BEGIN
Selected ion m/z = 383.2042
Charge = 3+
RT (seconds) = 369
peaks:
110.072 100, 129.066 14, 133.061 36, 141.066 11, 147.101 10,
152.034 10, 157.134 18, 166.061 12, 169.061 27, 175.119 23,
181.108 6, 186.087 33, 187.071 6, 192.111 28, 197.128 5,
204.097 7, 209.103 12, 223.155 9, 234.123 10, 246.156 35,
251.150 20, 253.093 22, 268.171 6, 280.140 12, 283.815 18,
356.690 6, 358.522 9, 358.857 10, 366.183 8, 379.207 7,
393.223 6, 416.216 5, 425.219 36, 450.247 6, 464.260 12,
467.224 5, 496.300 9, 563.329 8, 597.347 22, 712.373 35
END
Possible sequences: {"GQLHDTLHAR": "99%"}
PTMs: none | Share of listed intensity explained: 68% | Backbone bonds with an ion: 8 of 9 | Protein: Flagellar radial spoke protein 1 (RSP1, Q27YU0) | Residues: 42-51 | Neutral mass: 1146.591 Da
Fragment matches:
imm H	110.072
b2-NH3	169.061
y1	175.119
int(HA-CO)	181.108
b2	186.087
y3++	192.111
int(HA)	209.103
int(LH-CO)	223.155
y2	246.156
int(LH)	251.150
int(HD)	253.093
y7+++	283.815
y6++	356.690
int(QLH)	379.207
y7-H2O++	416.216
y7++	425.219
int(LHDT)	467.224
y4	496.300
y5	597.347
y6	712.373

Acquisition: The sample was prepared from Chlamydomonas reinhardtii. Sample details: strain: 21gr (CC-1690, mt+); genotype: wild type; material: cilia. Proteins were digested with trypsin. The instrument in this experiment was Q Exactive HF; ions were fragmented by HCD.